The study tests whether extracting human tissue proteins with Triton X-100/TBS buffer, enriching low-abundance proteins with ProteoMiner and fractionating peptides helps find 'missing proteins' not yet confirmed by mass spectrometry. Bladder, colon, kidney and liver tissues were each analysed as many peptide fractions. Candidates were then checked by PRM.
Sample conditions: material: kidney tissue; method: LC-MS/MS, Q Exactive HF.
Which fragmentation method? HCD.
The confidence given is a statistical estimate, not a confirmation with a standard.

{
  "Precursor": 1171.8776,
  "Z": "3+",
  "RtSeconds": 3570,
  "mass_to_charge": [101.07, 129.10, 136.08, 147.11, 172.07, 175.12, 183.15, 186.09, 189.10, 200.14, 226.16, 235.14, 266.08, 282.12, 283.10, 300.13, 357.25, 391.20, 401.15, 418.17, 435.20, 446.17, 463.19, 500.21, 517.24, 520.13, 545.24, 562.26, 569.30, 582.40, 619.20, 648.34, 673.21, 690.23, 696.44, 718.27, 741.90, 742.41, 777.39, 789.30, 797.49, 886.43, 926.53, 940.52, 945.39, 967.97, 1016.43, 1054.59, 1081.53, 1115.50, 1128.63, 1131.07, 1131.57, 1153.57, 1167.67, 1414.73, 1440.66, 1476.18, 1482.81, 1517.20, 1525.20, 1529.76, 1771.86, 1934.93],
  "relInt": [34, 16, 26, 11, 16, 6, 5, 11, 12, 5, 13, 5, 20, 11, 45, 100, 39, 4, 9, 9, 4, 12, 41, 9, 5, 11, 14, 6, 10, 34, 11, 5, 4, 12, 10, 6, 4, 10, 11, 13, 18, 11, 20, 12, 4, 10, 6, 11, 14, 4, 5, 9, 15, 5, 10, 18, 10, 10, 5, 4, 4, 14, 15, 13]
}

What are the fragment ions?
y(1) = 147.11; y(3) = 357.25; y(5) = 582.40; y(6) = 696.44; y(7) = 797.49; y(8) = 926.53; y(9) = 1054.59; y(10) = 1167.67; y(12) = 1414.73; y(13) = 1529.76; y(15) = 1771.86; y(15)++ = 886.43; y(16) = 1934.93; y(16)++ = 967.97; y(18)++ = 1081.53; y(19)++ = 1131.07; b(2) = 186.09; y(1)-H2O = 129.10; y(27)-NH3++ = 1525.20; int QYV = 391.20; imm. Q = 101.07; imm. Y = 136.08; y(19)++ 13C = 1131.57

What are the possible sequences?
1) GQYVAC[Carbamidomethyl]GSNC[Carbamidomethyl]GVVNIYNQDSC[Carbamidomethyl]LQETNPKPIK (confidence 0.99)

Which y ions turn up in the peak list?
y1, y3, y5, y6, y7, y8, y9, y10, y12, y13, y15, y16, y18 and y19.

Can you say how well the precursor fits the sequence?
The calculated value is m/z 1171.8780, and the resulting error is -0.4 ppm.